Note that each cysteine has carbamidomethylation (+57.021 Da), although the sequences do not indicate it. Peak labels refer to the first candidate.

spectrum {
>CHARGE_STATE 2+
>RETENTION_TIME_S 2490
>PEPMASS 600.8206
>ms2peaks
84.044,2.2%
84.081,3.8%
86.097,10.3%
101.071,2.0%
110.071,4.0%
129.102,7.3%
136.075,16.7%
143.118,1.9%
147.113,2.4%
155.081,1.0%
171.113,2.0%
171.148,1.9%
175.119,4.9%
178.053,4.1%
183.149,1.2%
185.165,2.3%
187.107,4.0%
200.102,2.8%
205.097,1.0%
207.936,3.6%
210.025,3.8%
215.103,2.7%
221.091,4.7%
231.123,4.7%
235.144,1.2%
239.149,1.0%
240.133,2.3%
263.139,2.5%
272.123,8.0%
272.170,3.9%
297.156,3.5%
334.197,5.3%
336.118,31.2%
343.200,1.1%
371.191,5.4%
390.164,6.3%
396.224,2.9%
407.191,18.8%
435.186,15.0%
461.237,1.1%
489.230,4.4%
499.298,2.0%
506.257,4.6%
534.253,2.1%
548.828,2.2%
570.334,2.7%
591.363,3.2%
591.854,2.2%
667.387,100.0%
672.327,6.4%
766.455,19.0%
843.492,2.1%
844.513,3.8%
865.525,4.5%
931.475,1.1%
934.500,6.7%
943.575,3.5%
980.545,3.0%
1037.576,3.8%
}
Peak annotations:
175.119 y1 +R
272.170 y2 +P
499.298 y4 +QV
570.334 y5 +A
667.387 y6 +P
334.197 y6++
766.455 y7 +V
865.525 y8 +V
980.545 y9 +D
1037.576 y10 +G
221.091 b2 +YG
336.118 b3 +D
435.186 b4 +V
534.253 b5 +V
407.191 a4
506.257 a5
187.107 int DV-CO
200.102 int AQ
215.103 int DV
272.123 int GDV
297.156 int PAQ
371.191 int GDVV
396.224 int VPAQ
84.044 imm. Q-NH3
101.071 imm. Q
136.075 imm. Y
Assignment: YGDVVPAQVPR
Estimated confidence: 99%
PTMs: none | Chemical formula: C54H85N15O16 | Theoretical neutral mass: 1199.6299 Da | Share of listed intensity explained: 72% | Bonds covered: 9 of 10 | Protein's organism: Amycolatopsis mediterranei | Observed mass: 1199.627 Da

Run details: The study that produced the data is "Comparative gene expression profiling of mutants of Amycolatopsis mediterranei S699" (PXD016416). In terms of species, the sample is from Amycolatopsis mediterranei S699. The sample: material: cells. The sample was digested using trypsin. Recorded on Q Exactive.